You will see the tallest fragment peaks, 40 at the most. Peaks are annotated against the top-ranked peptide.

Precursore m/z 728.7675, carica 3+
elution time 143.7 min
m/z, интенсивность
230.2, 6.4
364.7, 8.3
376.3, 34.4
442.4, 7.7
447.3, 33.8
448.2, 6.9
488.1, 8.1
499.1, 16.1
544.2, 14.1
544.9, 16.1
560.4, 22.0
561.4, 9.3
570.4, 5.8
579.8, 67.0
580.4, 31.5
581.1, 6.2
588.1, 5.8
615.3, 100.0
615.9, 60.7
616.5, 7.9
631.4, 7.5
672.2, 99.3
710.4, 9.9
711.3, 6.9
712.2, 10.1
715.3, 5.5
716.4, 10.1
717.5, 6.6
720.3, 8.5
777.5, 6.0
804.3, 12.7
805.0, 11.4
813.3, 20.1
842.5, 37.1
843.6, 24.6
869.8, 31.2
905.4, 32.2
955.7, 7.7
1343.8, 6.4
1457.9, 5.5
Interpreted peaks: y1 +K(tmt) (376.3); y2 +A (447.3); y3 +L (560.4); y4 +A (631.4); y5 2+ +P (364.7); y6 +N (842.5); y7 +L (955.7); b5 (715.3); b7 2+ +VC(cam) (488.1); b8 2+ +L (544.2); b9 2+ +A (579.8); b10 2+ +A (615.3); b11 2+ +L (672.2); b13 2+ +NP (777.5); b14 2+ +A (813.3); b15 2+ +L (869.8); b16 2+ +A (905.4); y5-H2O (710.4); y2 isotope (448.2); y3 isotope (561.4); y6 isotope (843.6)
Peptide call: (tmt)-AATLEVC(cam)LAALNPALAK(tmt) 0.90
PTMs: a TMT 6/10/11-plex tag on the N-terminus, carbamidomethylation on C7 and a TMT 6/10/11-plex tag on K17; Formula: C92[13C]8H172N22[15N]2O27S; Precursor error: +2.4 ppm; Intensity explained: 71%; Cleavages seen: 11 of 16; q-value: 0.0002; Taxon: Paratrimastix pyriformis; Observed mass: 2183.281 Da; Residues the ladder does not order: A1-E5, V6-C7

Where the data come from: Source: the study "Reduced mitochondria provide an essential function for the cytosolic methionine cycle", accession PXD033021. Sample species: Paratrimastix pyriformis. Sample details: material: cells; tmt channels: differential centrifugation subcellular fractions (LOPIT). The sample was digested using trypsin. Instrument and fragmentation method: Orbitrap Fusion, CID. MS2 resolution: low (0.5 m/z tolerance).